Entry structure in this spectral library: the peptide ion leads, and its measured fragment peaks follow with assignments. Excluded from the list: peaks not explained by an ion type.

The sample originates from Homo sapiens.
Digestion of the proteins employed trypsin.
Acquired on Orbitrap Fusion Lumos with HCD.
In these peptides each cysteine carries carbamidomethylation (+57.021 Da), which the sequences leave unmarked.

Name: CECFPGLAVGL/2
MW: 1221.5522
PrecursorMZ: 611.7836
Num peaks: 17
120.080 50 immonium F
132.102 22 y1
133.043 10 a1
171.113 19 y2-H2O
189.123 63 y2
268.165 14 internal PGL
288.191 20 y3
290.080 13 b2
339.203 13 internal PGLA
438.270 13 internal PGLAV
450.110 28 b3
597.179 18 b4
626.390 15 y7
751.254 100 b6
864.336 72 b7
907.378 27 a8
935.374 80 b8
Posterior probability: 99%

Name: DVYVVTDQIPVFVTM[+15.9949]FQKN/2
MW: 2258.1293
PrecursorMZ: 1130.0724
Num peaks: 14
187.109 7 a2
215.103 9 b2
378.166 54 b3
477.234 41 b4
576.303 19 b5
683.319 11 y5
784.362 15 y6
920.435 15 b8
1033.519 17 b9
1162.624 45 y10-CH4SO
1226.622 100 y10
1339.707 15 y11
1582.790 9 y13
1683.833 18 y14
Posterior probability: 99%

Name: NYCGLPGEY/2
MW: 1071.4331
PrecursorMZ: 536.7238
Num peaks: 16
102.055 13 immonium E
133.043 8 immonium C(cam)
136.075 100 immonium Y
182.081 99 y1
250.118 27 a2
278.113 20 b2
284.124 63 internal PGE
293.113 32 y2-H2O
331.143 15 internal CGL
438.144 20 b3
447.187 10 y4-H2O
465.198 66 y4
495.165 26 b4
580.254 24 a5
591.222 18 b5-NH3
608.249 23 b5
Posterior probability: 99%

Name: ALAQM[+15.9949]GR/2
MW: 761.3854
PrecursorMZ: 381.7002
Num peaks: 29
84.044 1 immonium Q-NH3
86.096 44 immonium L/I
101.071 1 immonium Q
112.087 2 immonium R-NH3
157.134 93 a2
158.092 3 y1-NH3
175.119 6 y1
185.128 28 b2
200.103 5 internal AQ
232.140 6 y2
245.607 2 y4-NH3++
254.121 3 y4++
256.165 1 b3
257.640 2 y5-CH4SO++
289.639 3 y5++
315.178 8 y3-CH4SO
346.181 1 y6++
347.139 2 internal AQM[+15.9949]
362.150 3 y3-NH3
379.176 12 y3
443.236 20 y4-CH4SO
489.222 1 y4-H2O
490.208 3 y4-NH3
507.234 18 y4
514.273 100 y5-CH4SO
561.244 2 y5-NH3
578.271 58 y5
627.357 3 y6-CH4SO
691.353 1 y6
Posterior probability: 99%

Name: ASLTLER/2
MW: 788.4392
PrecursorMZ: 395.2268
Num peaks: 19
86.096 100 immonium L/I
102.055 5 immonium E
131.081 15 a2
158.092 4 y1-NH3
159.076 16 b2
173.128 19 internal SL-CO
175.119 32 y1
183.112 7 internal SL-H2O
187.144 6 internal LT-CO
201.123 21 internal SL
215.139 9 internal LT
254.150 10 b3-H2O
304.162 5 y2
350.703 7 y6-H2O++
417.246 28 y3
518.293 73 y4
631.378 39 y5
700.398 6 y6-H2O
718.409 16 y6
Posterior probability: 98%